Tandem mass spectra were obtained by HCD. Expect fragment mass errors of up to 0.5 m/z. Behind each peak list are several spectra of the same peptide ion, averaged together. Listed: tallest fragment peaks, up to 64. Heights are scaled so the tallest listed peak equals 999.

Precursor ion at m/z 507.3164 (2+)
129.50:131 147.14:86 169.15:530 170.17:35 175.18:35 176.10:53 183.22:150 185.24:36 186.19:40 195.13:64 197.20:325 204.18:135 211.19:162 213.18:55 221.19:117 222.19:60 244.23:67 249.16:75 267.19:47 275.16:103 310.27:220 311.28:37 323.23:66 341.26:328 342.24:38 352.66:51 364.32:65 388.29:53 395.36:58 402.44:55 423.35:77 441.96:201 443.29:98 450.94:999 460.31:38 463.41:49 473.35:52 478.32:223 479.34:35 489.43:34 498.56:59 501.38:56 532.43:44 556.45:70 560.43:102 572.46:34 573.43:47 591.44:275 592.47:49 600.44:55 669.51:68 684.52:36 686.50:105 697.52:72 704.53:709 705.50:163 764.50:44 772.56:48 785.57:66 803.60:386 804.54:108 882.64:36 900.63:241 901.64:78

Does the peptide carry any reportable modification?
No, none.

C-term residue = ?
That is lysine (K).

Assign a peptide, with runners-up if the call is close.
IPVLLHHGK
Conf.: 99%

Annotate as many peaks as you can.
y1 at 147.14, y2 at 204.18, y3 at 341.26, y4 at 478.32, y5 at 591.44, y6 at 704.53, y7 at 803.60, y8 at 900.63, y8^2 at 450.94, b2 at 211.19, b3 at 310.27, b4 at 423.35, y2-H2O at 186.19, y3-H2O at 323.23, y4-H2O at 460.31, y5-H2O at 573.43, y6-H2O at 686.50, y7-H2O at 785.57, y8-H2O at 882.64, a2 at 183.22, a4 at 395.36, y4+i at 479.34, y5+i at 592.47, y6+i at 705.50, y7+i at 804.54, y8+i at 901.64

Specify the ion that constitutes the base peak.
m/z 450.94 is identified as y8^2, representing the last 8 residues (PVLLHHGK), charge 2+.

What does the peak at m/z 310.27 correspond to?
The peak at m/z 310.27 is the ion b3, which here means the first 3 residues (IPV), charge 1+.